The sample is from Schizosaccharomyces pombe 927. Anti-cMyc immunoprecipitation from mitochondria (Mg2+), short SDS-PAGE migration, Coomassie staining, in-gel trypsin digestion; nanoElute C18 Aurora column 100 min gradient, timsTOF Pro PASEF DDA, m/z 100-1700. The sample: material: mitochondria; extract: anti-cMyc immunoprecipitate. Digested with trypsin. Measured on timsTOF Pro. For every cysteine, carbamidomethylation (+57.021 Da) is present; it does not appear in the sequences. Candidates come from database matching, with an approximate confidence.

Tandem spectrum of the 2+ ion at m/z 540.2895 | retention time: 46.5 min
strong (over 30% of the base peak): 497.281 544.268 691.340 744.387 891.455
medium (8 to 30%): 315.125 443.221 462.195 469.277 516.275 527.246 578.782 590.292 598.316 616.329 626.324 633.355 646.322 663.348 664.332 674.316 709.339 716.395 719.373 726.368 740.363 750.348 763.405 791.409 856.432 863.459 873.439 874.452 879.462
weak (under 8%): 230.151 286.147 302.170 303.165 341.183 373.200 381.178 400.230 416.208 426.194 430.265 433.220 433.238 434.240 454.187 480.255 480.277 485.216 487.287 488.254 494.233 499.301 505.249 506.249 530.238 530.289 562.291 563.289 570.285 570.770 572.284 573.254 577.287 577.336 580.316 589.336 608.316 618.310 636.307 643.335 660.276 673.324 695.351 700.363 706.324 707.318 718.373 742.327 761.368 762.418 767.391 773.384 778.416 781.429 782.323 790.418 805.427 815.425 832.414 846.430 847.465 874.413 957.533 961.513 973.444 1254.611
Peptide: SITKGEQFVA
Certainty: 99%
PTMs: none
Error: -1.3 ppm
Matched intensity: 28%
Backbone bonds with an ion: 7 of 9
From protein: Malate dehydrogenase, mitochondrial (MDH1, Q9Y7R8)
Taxon: Schizosaccharomyces pombe
Fragment assignments: 879.462 y8; 302.170 b3; 430.265 b4; 487.287 b5; 616.329 b6; 744.387 b7; 891.455 b8; 469.277 b5-H2O; 598.316 b6-H2O; 873.439 b8-H2O; 716.395 a7; 863.459 a8; 443.221 internal KGEQ; 462.195 internal GEQF